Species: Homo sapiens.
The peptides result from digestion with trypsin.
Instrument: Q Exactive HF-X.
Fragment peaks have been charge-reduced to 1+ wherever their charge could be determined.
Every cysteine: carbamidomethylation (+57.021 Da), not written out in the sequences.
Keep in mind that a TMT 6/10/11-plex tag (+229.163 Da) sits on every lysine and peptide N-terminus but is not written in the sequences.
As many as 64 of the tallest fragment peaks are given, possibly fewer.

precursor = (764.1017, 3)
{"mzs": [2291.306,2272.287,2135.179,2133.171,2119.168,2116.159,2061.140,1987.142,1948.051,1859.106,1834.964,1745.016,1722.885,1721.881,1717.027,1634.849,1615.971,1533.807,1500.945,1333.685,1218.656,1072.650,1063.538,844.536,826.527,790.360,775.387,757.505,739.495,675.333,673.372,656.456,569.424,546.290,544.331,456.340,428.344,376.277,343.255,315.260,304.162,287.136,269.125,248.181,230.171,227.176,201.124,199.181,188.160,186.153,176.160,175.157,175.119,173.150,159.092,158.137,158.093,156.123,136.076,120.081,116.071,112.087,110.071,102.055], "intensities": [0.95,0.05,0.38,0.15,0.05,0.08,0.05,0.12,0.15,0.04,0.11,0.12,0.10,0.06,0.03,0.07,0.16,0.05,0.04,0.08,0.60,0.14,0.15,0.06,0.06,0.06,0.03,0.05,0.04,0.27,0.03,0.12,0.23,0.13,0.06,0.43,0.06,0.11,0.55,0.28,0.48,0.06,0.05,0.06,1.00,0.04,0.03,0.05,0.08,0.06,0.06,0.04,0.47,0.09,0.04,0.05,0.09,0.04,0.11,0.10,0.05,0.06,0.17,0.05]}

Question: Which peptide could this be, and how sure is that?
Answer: {"LLLSTSLDAKDELEER": "99%"}

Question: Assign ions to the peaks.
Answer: tag ion at 230.171, y8 at 1218.656, b1 at 343.255, y2 at 304.162, y1 at 175.119, b2 at 456.340, a1 at 315.260, y5 at 675.333, b3 at 569.424, b11 at 1615.971, y15 at 1948.051, b8 at 1072.650, y4 at 546.290, b12 at 1745.016, b4 at 656.456, b14 at 1987.142, y14 at 1834.964, y13 iso1 at 1722.885, y1-NH3 at 158.093, y9 at 1333.685, y12 at 1634.849, immonium R-NH3 at 112.087, b6-H2O at 826.527, y13 at 1721.881, a2 at 428.344, y6 at 790.360, y2-NH3 at 287.136, int. DAK at 544.331, b6 at 844.536, y11 at 1533.807, b5 at 757.505, immonium E at 102.055, int. LL-CO at 199.181, b10 at 1500.945, b5-H2O at 739.495, int. LL at 227.176, int. AKDE at 673.372, a12 at 1717.027, int. LS at 201.124

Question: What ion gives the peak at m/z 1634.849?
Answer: Identity of m/z 1634.849: y12 - the last 12 residues (TSLDAKDELEER), charge 1+.

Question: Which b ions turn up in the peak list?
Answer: b1, b2, b3, b4, b5, b6, b8, b10, b11, b12 and b14.

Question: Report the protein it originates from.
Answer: Integrator complex subunit 3 (INTS3, Q68E01), residues 36 to 51.